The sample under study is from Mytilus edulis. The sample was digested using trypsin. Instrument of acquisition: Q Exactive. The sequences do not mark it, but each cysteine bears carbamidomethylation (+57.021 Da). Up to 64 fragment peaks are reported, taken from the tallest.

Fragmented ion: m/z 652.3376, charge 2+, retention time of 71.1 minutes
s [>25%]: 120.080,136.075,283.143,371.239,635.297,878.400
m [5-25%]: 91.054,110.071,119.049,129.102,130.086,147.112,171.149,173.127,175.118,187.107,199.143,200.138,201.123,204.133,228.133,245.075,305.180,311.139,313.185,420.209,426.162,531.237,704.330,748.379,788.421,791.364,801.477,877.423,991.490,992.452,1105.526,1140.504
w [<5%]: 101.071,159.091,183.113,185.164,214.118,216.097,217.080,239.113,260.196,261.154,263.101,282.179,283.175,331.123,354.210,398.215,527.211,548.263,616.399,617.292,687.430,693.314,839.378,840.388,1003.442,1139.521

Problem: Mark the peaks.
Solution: 878.400: y8 | 371.239: y3 | 171.149: a2 | 1105.526: y10 | 313.185: b3 | 175.118: y1 | 791.364: y7 | 199.143: b2 | 991.490: y9 | 704.330: y6 | 354.210: y3-NH3

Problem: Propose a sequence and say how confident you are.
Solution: VVNLSSSMDPVR (confident, 99%)
Likely also present: YFDEISQDTGK, 2+, precursor 651.79. Ions: 147.112: y1 | 204.133: y2 | 305.180: y3 | 311.139: b2 | 420.209: y4 | 426.162: b3 | 548.263: y5 | 635.297: y6 | 748.379: y7 | 877.423: y8 | 992.452: y9 | 1139.521: y10